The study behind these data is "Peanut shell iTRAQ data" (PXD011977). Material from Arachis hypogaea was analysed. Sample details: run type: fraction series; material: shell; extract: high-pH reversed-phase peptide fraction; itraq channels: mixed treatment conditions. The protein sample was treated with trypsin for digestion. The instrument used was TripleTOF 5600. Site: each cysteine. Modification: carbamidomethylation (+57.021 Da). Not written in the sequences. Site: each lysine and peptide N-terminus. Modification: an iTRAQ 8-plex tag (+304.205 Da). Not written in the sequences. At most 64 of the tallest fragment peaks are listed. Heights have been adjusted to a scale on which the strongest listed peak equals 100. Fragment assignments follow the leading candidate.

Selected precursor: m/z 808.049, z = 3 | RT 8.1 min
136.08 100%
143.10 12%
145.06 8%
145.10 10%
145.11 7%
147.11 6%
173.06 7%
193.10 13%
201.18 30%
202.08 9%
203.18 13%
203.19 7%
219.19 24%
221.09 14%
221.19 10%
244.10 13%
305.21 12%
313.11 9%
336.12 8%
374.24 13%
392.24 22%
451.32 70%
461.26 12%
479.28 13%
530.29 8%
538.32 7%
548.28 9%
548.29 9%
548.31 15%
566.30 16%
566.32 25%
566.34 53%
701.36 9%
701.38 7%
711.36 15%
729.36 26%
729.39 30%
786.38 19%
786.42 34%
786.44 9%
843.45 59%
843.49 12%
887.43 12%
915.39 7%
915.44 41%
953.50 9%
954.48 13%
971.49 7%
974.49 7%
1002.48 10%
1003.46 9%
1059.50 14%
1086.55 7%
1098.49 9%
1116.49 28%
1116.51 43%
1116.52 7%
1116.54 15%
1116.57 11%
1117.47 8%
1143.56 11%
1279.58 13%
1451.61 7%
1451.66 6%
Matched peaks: {"136.08": "immonium Y", "145.06": "internal-SG", "173.06": "internal-GD", "193.10": "internal-YG-CO", "202.08": "internal-SGG", "221.09": "internal-YG", "305.21": "intact tag", "336.12": "internal-YGD", "392.24": "b1", "451.32": "y1", "461.26": "b2-H2O", "479.28": "b2", "538.32": "a3", "548.29": "b3-H2O", "566.32": "b3", "566.34": "y2", "711.36": "b4-H2O", "729.36": "b4", "786.38": "b5", "786.44": "y4", "843.45": "y5", "915.44": "b6", "953.50": "y6-H2O", "954.48": "y6-NH3", "1002.48": "b7", "1059.50": "b8", "1086.55": "y7", "1098.49": "b9-H2O", "1116.51": "b9", "1143.56": "y8", "1279.58": "b10", "1451.61": "b12"}
Rank 1: SSSYGESGGYGDQGGYDK (99%)
Protein: Abscisic stress-ripening protein (Ahy_B09g099345, A0A444XUG3)
Position in protein: 72-89
Species: Arachis hypogaea
Observed mass: 2421.125 Da
Order not shown by the fragments: G15-Y16